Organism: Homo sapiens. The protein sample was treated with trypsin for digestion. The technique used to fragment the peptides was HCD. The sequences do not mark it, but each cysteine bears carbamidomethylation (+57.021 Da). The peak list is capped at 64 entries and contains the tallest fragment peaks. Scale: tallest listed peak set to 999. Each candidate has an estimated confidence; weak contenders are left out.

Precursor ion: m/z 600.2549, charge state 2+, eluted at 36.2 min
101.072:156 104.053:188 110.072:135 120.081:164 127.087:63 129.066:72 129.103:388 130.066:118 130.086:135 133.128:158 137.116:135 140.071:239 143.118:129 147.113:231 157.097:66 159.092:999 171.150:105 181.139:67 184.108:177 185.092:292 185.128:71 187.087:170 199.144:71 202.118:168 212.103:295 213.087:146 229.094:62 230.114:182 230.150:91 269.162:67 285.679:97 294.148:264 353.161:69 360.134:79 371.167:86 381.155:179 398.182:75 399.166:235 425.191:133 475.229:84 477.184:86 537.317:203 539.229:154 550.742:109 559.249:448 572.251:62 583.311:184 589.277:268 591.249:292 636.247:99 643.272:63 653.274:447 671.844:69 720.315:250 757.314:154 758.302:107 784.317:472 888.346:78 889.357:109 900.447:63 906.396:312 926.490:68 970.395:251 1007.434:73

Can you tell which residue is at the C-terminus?
That is lysine (K).

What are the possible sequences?
QTWMNNMM[Oxidation]K [very strong, 98%]

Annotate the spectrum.
101.072: a1, 104.053: imm. M, 129.103: y1-H2O, 130.086: y1-NH3, 147.113: y1, 159.092: imm. W, 202.118: a2, 212.103: b2-H2O, 213.087: b2-NH3, 229.094: internal NN, 230.114: b2, 230.150: y2-CH4SO, 294.148: y2, 360.134: internal MNN, 398.182: b3-H2O, 399.166: b3-NH3, 425.191: y3, 477.184: y7-NH3^2+, 539.229: y4, 589.277: y5-CH4SO, 591.249: precursor-H2O^2+, 636.247: y5-NH3, 643.272: b5-H2O, 653.274: y5, 720.315: y6-CH4SO, 757.314: b6-H2O, 784.317: y6, 888.346: b7-H2O, 906.396: y7-CH4SO, 970.395: y7

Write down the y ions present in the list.
y1, y2, y3, y4, y5, y6 and y7.

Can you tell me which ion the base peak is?
What appears at m/z 159.092 is imm. W, namely the immonium ion of tryptophan.

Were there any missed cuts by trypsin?
The peptide contains none.

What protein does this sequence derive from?
DNA topoisomerase 2-beta (TOP2B, Q02880), residues 213 to 221.